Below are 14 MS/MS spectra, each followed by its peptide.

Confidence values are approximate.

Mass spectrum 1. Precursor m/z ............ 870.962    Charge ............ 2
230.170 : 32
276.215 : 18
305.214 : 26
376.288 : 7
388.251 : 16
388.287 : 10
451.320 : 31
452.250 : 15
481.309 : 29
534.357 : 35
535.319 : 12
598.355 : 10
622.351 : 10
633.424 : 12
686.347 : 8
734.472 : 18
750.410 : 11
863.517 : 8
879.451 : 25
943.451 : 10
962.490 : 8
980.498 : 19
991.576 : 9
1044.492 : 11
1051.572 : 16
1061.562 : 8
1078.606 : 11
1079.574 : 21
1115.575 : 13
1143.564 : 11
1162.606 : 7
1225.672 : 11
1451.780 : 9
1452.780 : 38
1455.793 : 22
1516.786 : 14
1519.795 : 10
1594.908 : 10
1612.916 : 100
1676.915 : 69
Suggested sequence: [+304.2071]-M[+15.9949]FSQETVM[+15.9949]K[+304.2071]
Conf.: probable
Modifications: a TMTpro tag on the N-terminus, oxidation on M1, oxidation on M8 and a TMTpro tag on K9
Chemical formula: C63[13C]14H127N13[15N]4O23S2
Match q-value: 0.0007
Protein match: Adipocyte plasma membrane-associated protein (Apmap, Q9D7N9)
Residues: 347-355
Measured neutral mass: 1739.909 Da
Peaks accounted for: y2-CH4SO = 534.357, y1 = 451.320, tag ion = 305.214, b5-CH4SO = 879.451, b7-CH4SO = 1079.574, b6-CH4SO = 980.498, y4-CH4SO = 734.472, b1 = 452.250, a7 = 1115.575, b2-CH4SO = 535.319, y3-CH4SO = 633.424, b6 = 1044.492, b7 = 1143.564, y7-CH4SO = 1078.606, b4-CH4SO = 750.410, y8-CH4SO = 1225.672, y2 = 598.355, b5 = 943.451, b3-CH4SO = 622.351, y6-CH4SO = 991.576, y5-CH4SO = 863.517, b3 = 686.347

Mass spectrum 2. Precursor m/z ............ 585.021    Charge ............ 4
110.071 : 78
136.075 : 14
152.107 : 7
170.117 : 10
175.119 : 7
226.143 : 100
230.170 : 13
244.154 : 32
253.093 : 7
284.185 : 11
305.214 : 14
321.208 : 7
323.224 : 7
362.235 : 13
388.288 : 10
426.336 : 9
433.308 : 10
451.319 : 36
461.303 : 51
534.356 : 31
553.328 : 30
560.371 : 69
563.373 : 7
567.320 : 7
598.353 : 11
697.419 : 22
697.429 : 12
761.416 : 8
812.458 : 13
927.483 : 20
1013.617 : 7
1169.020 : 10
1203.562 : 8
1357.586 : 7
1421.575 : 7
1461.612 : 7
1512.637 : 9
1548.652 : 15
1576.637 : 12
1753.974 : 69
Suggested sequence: [+304.2071]-GVVHDDM[+15.9949]EC[+45.9877]SHYM[+15.9949]K[+304.2071]
Conf.: probable
Protein match: Methionine aminopeptidase 2 (Metap2, O08663)
Residues: 372-385
Measured neutral mass: 2336.055 Da
Peaks accounted for: Imm-H = 110.071, b3 = 560.371, b2 = 461.303, y1 = 451.319, y2-CH4SO = 534.356, y3-CH4SO = 697.419, b6 = 927.483, a11 = 1548.652, tag ion = 305.214, Imm-Y = 136.075, b5 = 812.458, b1 = 362.235, b11 = 1576.637, b4 = 697.429, y2 = 598.353, a2 = 433.308, y3 = 761.416, b8 = 1203.562, y9-CH4SO = 1461.612, internal HD = 253.093, b10-H2O = 1421.575

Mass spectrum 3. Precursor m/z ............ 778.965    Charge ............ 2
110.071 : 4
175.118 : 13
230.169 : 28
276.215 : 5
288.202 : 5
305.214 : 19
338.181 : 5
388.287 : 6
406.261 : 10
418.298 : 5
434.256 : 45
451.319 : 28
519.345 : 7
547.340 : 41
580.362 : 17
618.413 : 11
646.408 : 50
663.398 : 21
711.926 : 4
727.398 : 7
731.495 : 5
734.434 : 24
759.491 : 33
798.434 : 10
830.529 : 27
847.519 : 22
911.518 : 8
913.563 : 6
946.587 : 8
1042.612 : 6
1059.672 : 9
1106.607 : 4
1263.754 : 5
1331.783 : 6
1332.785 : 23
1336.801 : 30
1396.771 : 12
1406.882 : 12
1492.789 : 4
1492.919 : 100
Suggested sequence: [+304.2071]-ELVLAM[+15.9949]EK[+304.2071]
Conf.: confident
Modifications: a TMTpro tag on the N-terminus, oxidation on M6 and a TMTpro tag on K8
Chemical formula: C57[13C]14H123N11[15N]4O20S
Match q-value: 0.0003
Protein match: GTP-binding protein Rit1 (Rit1, P70426)
Residues: 188-195
Measured neutral mass: 1555.915 Da
Peaks accounted for: b3 = 646.408, b1 = 434.256, b2 = 547.340, b4 = 759.491, y1 = 451.319, b5 = 830.529, y4-CH4SO = 734.434, y5-CH4SO = 847.519, y3-CH4SO = 663.398, tag ion = 305.214, y2 = 580.362, a3 = 618.413, a1 = 406.261, y4 = 798.434, y7-CH4SO = 1059.672, y5 = 911.518, y6-CH4SO = 946.587, y3 = 727.398, a2 = 519.345, b7-CH4SO = 1042.612, b6-CH4SO = 913.563, a4 = 731.495, b7 = 1106.607

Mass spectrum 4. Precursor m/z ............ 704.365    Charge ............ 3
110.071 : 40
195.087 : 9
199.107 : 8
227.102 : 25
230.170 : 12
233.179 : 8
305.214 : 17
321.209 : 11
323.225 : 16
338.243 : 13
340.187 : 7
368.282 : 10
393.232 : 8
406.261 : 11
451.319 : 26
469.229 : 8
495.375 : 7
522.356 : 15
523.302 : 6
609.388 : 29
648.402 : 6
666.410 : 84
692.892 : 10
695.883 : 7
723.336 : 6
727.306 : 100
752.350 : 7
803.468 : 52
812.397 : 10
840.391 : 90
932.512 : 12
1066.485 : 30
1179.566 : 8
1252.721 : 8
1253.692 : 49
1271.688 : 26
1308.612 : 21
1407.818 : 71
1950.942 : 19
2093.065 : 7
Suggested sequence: [+304.2071]-TC[+45.9877]GDIPELEHGSAK[+304.2071]
Conf.: probable
Protein match: Complement factor H (Cfh, P06909)
Residues: 689-702
Measured neutral mass: 2110.073 Da
Peaks accounted for: b4 = 727.306, b5 = 840.391, y4 = 666.410, y5 = 803.468, Imm-H = 110.071, b7 = 1066.485, y3 = 609.388, y1 = 451.319, y9 = 1271.688, internal PE = 227.102, b9 = 1308.612, tag ion = 305.214, y2 = 522.356, y6 = 932.512, b1 = 406.261, a5 = 812.397, y10++ = 692.892, internal HG = 195.087, internal PELE = 469.229, y5-H2O++ = 393.232, internal PE-CO = 199.107, b8 = 1179.566, internal IPE = 340.187, y4-H2O = 648.402, y7++ = 523.302, b10++ = 723.336

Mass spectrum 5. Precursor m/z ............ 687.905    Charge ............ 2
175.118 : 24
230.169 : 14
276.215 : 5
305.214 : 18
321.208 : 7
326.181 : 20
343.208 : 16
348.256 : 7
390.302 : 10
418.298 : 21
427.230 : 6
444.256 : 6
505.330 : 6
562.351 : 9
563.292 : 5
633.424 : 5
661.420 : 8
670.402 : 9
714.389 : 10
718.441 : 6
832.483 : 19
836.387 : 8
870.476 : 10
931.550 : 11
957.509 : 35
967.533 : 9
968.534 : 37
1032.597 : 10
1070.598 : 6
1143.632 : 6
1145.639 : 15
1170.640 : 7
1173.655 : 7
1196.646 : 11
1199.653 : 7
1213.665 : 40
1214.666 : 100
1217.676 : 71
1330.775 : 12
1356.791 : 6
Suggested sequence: [+304.2071]-ISGVGNVTPAR
Conf.: confident
Modifications: a TMTpro tag on the N-terminus
Chemical formula: C53[13C]7H104N16[15N]2O18
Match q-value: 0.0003
Protein match: Chymopasin (Ctrl, Q9ER05)
Residues: 163-173
Measured neutral mass: 1373.795 Da
Peaks accounted for: y10 = 957.509, y1 = 175.118, b1 = 418.298, y3-NH3 = 326.181, b6 = 832.483, tag ion = 305.214, y3 = 343.208, b7 = 931.550, a1 = 390.302, b8 = 1032.597, y9 = 870.476, y7 = 714.389, b3 = 562.351, b4 = 661.420, b2 = 505.330, y4-NH3 = 427.230, b5 = 718.441, y4 = 444.256, a4 = 633.424

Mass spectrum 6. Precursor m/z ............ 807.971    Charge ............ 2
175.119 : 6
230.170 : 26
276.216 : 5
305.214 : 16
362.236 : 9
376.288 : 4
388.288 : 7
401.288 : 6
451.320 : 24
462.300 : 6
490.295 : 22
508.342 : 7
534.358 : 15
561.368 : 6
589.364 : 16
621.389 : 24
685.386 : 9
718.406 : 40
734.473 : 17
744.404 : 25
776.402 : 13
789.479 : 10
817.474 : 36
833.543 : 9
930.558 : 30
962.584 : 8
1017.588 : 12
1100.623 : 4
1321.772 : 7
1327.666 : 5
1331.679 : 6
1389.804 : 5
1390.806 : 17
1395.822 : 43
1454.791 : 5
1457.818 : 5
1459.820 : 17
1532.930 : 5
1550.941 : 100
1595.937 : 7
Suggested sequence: [+304.2071]-GQVEVLSM[+15.9949]K[+304.2071]
Conf.: confident
Modifications: a TMTpro tag on the N-terminus, oxidation on M8 and a TMTpro tag on K9
Chemical formula: C58[13C]14H125N13[15N]4O21S
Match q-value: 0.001
Protein match: Sodium-dependent phosphate transport protein 2B (Slc34a2, Q9DBP0)
Residues: 681-689
Measured neutral mass: 1613.927 Da
Peaks accounted for: b4 = 718.406, b5 = 817.474, b6 = 930.558, y1 = 451.320, y3-CH4SO = 621.389, b2 = 490.295, y4-CH4SO = 734.473, tag ion = 305.214, b3 = 589.364, y2-CH4SO = 534.358, b7 = 1017.588, a5 = 789.479, b1 = 362.236, y5-CH4SO = 833.543, y3 = 685.386, y6-CH4SO = 962.584, a2 = 462.300, a3 = 561.368, b8-CH4SO = 1100.623

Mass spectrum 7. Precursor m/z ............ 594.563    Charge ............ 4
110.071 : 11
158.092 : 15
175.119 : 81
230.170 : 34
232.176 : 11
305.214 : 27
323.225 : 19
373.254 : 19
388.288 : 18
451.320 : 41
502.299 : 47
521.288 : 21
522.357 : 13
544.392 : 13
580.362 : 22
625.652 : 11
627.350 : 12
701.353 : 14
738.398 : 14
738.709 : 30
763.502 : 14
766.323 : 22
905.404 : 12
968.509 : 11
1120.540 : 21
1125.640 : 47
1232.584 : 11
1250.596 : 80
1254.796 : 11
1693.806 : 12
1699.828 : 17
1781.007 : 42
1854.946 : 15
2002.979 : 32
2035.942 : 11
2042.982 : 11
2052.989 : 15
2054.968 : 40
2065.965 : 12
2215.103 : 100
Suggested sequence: [+304.2071]-TDK[+304.2071]GDQSLRC[+45.9877]DEVVR
Conf.: probable
Protein match: Tumor-associated calcium signal transducer 2 (Tacstd2, Q8BGV3)
Residues: 130-144
Measured neutral mass: 2374.223 Da
Peaks accounted for: y1 = 175.119, y10 = 1250.596, b5 = 1125.640, y4 = 502.299, b12 = 2002.979, tag ion = 305.214, y6 = 766.323, b2 = 521.288, y3 = 373.254, y13 = 1854.946, y1-NH3 = 158.092, b13+++ = 701.353, b6++ = 627.350, y7-NH3 = 905.404, y10-H2O = 1232.584

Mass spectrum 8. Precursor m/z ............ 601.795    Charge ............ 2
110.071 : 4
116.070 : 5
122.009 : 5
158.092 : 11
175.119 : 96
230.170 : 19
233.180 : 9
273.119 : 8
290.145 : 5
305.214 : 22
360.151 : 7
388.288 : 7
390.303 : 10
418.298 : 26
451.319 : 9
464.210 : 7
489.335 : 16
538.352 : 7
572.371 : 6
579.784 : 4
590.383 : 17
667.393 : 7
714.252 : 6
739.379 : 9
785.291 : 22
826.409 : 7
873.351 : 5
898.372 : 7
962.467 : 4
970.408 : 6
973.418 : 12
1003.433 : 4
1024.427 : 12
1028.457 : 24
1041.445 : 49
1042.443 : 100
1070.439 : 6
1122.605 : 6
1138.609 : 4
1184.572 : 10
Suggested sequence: [+304.2071]-LATC[+45.9877]SSDR
Conf.: probable
Protein match: Protein SEC13 homolog (Sec13, Q9D1M0)
Residues: 28-35
Measured neutral mass: 1201.575 Da
Peaks accounted for: y1 = 175.119, b1 = 418.298, y7 = 785.291, tag ion = 305.214, b3 = 590.383, b2 = 489.335, y1-NH3 = 158.092, a1 = 390.303, b4 = 739.379, y2-NH3 = 273.119, y3-NH3 = 360.151, y4 = 464.210, b5 = 826.409, b3-H2O = 572.371, y6 = 714.252, y2 = 290.145

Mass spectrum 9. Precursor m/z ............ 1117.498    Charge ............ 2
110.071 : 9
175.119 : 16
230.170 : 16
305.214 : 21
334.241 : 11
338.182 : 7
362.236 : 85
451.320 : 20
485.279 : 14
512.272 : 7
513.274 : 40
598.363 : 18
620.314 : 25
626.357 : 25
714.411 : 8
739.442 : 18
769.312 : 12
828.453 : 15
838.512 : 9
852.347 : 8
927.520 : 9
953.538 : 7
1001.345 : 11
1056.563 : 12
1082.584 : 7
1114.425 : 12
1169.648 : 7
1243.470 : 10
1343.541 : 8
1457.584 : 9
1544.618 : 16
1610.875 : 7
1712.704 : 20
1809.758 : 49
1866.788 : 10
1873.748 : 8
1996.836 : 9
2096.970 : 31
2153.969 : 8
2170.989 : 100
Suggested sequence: [+304.2071]-GPPASNVELC[+45.9877]M[+15.9949]C[+45.9877]PANYR
Conf.: probable
Measured neutral mass: 2232.981 Da
Peaks accounted for: b1 = 362.236, y5 = 620.314, tag ion = 305.214, y1 = 175.119, b6 = 828.453, y6 = 769.312, b8 = 1056.563, y9-CH4SO = 1114.425, y8-CH4SO = 1001.345, a1 = 334.241, y10-CH4SO = 1243.470, b7 = 927.520, b5 = 714.411, y7-CH4SO = 852.347, b9 = 1169.648, y2 = 338.182

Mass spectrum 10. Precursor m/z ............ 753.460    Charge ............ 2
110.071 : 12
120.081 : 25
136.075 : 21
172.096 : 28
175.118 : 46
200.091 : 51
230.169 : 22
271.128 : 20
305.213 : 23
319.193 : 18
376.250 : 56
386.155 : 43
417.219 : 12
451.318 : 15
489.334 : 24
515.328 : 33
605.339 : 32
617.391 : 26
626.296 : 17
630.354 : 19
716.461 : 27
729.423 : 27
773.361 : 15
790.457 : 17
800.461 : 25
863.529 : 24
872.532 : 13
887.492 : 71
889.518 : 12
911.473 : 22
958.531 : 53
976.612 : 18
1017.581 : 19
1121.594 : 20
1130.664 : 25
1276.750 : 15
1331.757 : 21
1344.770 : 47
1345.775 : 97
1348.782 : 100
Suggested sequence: [+304.2071]-AIQVFLLAGNR
Conf.: confident
Modifications: a TMTpro tag on the N-terminus
Chemical formula: C63[13C]7H117N17[15N]2O17
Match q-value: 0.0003
Measured neutral mass: 1504.905 Da
Peaks accounted for: b1 = 376.250, y1 = 175.118, b4 = 716.461, b3 = 617.391, y10 = 1130.664, Imm-F = 120.081, b5 = 863.529, b2 = 489.334, tag ion = 305.213, y9 = 1017.581, b6 = 976.612, y7 = 790.457, y4 = 417.219, y8 = 889.518

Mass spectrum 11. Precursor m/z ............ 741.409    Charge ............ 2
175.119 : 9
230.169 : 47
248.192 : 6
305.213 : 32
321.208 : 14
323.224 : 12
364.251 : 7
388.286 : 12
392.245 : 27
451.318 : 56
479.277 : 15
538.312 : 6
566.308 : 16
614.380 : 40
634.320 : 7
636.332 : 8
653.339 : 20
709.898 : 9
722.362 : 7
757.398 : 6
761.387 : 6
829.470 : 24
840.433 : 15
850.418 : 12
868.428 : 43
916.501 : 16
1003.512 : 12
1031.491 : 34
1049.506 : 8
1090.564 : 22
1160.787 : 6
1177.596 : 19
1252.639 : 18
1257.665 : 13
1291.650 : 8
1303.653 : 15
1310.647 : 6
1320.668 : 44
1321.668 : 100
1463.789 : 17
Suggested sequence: [+304.2071]-SSSSSQYK[+304.2071]
Conf.: confident
Modifications: a TMTpro tag on the N-terminus and a TMTpro tag on K8
Chemical formula: C51[13C]14H106N12[15N]4O22
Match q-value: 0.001
Protein match: GRAM domain-containing protein 2B (Gramd2b, Q6PEM6)
Residues: 113-120
Measured neutral mass: 1480.803 Da
Peaks accounted for: y1 = 451.318, b6 = 868.428, y2 = 614.380, b7 = 1031.491, tag ion = 305.213, b1 = 392.245, y4 = 829.470, y7 = 1090.564, b4 = 653.339, y5 = 916.501, b3 = 566.308, a6 = 840.433, b2 = 479.277, b6-H2O = 850.418, b5-H2O = 722.362, a1 = 364.251, a3 = 538.312

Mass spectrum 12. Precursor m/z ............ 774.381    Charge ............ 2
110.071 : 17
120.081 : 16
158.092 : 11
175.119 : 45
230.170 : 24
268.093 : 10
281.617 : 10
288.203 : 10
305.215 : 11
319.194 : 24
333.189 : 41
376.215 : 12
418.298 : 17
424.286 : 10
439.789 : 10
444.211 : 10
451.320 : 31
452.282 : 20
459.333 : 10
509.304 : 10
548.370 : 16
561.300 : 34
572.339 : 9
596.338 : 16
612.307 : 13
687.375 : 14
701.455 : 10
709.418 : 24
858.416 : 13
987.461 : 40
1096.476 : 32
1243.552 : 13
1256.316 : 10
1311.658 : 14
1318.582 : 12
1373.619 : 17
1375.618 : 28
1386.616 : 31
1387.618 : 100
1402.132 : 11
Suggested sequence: [+304.2071]-FGSLC[+45.9877]EVETGR
Conf.: probable
Protein match: Agrin (Agrn, A2ASQ1)
Residues: 437-447
Measured neutral mass: 1546.747 Da
Peaks accounted for: y1 = 175.119, y3 = 333.189, b6 = 987.461, y5 = 561.300, y10 = 1096.476, b4 = 709.418, b1 = 452.282, Imm-F = 120.081, b3 = 596.338, b5 = 858.416, y1-NH3 = 158.092, tag ion = 305.215, a1 = 424.286, b2 = 509.304

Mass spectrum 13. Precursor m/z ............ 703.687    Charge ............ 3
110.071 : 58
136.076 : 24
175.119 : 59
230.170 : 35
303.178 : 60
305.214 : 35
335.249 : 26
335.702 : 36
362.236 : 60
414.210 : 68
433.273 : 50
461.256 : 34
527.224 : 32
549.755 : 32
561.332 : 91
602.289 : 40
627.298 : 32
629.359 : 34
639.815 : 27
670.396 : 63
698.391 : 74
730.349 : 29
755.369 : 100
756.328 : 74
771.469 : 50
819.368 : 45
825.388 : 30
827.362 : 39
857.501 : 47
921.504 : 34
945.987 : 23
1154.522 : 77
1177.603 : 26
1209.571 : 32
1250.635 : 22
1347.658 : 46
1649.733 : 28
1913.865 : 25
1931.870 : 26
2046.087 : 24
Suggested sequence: [+304.2071]-QQHPGPGGNIPAEM[+15.9949]EAR
Conf.: probable
Modifications: a TMTpro tag on the N-terminus and oxidation on M14
Chemical formula: C82[13C]7H142N26[15N]2O29S
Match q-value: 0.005
Protein match: AHNAK nucleoprotein 2 (Ahnak2, A0A7N9VR94)
Residues: 3058-3074
Measured neutral mass: 2108.039 Da
Peaks accounted for: y7-CH4SO = 755.369, b2 = 561.332, b3 = 698.391, a3 = 670.396, y1 = 175.119, Imm-H = 110.071, b1 = 433.273, y14-CH4SO = 1347.658, y7 = 819.368, tag ion = 305.214, b9 = 1177.603

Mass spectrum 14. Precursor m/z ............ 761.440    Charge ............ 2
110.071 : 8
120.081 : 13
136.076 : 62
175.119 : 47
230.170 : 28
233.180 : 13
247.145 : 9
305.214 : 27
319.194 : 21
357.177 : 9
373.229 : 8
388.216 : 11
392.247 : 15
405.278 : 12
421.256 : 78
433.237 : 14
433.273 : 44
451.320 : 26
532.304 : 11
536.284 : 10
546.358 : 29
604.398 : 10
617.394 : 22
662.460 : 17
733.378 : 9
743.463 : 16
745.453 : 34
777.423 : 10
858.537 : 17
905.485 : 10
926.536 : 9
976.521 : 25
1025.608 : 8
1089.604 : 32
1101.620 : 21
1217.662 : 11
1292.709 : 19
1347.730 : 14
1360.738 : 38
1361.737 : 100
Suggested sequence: [+304.2071]-QIAQLQDFVR
Conf.: confident
Modifications: a TMTpro tag on the N-terminus
Chemical formula: C62[13C]7H113N17[15N]2O19
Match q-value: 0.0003
Measured neutral mass: 1520.865 Da
Peaks accounted for: y3 = 421.256, y1 = 175.119, b1 = 433.273, b4 = 745.453, y9 = 1089.604, b2 = 546.358, tag ion = 305.214, y8 = 976.521, b3 = 617.394, b7 = 1101.620, b5 = 858.537, Imm-F = 120.081, a1 = 405.278, y4 = 536.284, y6 = 777.423, y7 = 905.485, internal FV = 247.145, internal LQD = 357.177

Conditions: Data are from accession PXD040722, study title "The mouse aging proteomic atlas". The sample comes from Mus musculus. Protease for the digest: trypsin. The peptides were measured on Orbitrap Fusion Lumos.